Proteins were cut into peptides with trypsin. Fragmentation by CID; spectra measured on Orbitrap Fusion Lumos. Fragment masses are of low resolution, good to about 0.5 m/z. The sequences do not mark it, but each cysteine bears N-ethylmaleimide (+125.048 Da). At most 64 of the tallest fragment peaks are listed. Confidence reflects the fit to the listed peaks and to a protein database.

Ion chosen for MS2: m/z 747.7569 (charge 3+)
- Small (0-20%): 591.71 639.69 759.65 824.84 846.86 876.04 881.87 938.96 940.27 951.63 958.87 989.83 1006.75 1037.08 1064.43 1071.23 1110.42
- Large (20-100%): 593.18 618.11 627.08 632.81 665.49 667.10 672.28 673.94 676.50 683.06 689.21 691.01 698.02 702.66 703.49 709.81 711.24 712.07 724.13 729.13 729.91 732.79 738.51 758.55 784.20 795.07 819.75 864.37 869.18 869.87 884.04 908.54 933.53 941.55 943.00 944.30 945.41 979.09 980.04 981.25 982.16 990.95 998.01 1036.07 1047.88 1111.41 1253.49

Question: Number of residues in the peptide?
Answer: Residue count: 22.

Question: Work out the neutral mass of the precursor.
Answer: The value is 2240.249 Da, the product of (m/z − 1.00728) and 3.

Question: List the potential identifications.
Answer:
1) IGGEFGLPHGLAIAIAMPHVIK, near certain, 99%

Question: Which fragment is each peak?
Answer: 593.18 (y5), 667.10 (b14^2 or y13^2), 673.94 (b7), 691.01 (y20^3), 724.13 (y6), 784.20 (y15^2), 795.07 (y7), 824.84 (b17^2), 869.18 (y17^2), 943.00 (y18^2), 979.09 (y9), 980.04 (y9 M+1), 1036.07 (y20^2), 1047.88 (b21^2), 1064.43 (y21^2)

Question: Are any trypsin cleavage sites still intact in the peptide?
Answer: Missed sites: 0.